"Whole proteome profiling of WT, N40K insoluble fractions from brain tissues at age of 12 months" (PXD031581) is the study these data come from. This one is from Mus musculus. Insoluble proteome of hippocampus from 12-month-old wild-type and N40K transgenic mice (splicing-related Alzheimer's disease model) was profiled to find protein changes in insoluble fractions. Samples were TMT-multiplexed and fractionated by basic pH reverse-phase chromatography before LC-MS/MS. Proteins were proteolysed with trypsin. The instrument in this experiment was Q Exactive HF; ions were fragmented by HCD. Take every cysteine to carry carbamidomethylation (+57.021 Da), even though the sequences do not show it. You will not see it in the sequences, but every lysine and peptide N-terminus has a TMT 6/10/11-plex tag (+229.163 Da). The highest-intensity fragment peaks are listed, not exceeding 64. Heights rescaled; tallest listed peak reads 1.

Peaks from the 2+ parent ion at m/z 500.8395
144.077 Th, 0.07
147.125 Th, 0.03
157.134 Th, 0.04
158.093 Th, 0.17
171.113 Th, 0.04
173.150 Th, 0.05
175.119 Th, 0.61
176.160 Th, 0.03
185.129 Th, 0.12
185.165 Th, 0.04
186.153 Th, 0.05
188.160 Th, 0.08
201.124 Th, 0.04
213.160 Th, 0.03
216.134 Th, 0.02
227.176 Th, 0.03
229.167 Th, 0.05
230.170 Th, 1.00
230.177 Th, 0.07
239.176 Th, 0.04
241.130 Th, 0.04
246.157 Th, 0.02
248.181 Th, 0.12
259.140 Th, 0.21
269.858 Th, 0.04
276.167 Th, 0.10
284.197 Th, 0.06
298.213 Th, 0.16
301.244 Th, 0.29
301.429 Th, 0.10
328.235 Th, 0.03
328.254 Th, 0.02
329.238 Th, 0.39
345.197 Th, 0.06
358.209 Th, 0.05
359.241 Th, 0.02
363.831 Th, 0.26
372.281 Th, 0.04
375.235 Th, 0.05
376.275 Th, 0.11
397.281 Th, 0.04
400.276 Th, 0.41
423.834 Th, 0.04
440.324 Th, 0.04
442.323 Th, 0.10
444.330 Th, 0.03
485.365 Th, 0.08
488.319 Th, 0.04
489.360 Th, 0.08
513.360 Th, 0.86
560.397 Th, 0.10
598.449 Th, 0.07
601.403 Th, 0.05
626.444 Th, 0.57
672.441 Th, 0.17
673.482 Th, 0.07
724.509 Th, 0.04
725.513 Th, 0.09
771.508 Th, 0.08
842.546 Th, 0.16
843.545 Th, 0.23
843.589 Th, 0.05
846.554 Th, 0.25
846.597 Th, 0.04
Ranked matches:
1) VALLVTR, 99%
Modified residues: only the fixed ones
Calculated mass: 999.6644 Da
Explained intensity: 68%
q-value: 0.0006
Source protein: 5-oxoprolinase (Oplah, Q8K010)
Protein positions: 96-102
Taxon: Mus musculus
Neutral mass: 999.664 Da
Order not shown by the fragments: none
Fragment annotation: 157.134 -> internal-AL-CO, 158.093 -> y1-NH3, 175.119 -> y1, 185.129 -> internal-AL, 185.165 -> internal-LV-CO, 201.124 -> internal-VT, 213.160 -> internal-LV, 227.176 -> internal-LL, 230.170 -> whole tag, 259.140 -> y2-NH3, 276.167 -> y2, 298.213 -> internal-ALL, 301.244 -> a1, 329.238 -> b1, 358.209 -> y3-NH3, 372.281 -> a2, 375.235 -> y3, 397.281 -> internal-ALLV, 400.276 -> b2, 485.365 -> a3, 488.319 -> y4, 513.360 -> b3, 598.449 -> a4, 601.403 -> y5, 626.444 -> b4, 672.441 -> y6, 725.513 -> b5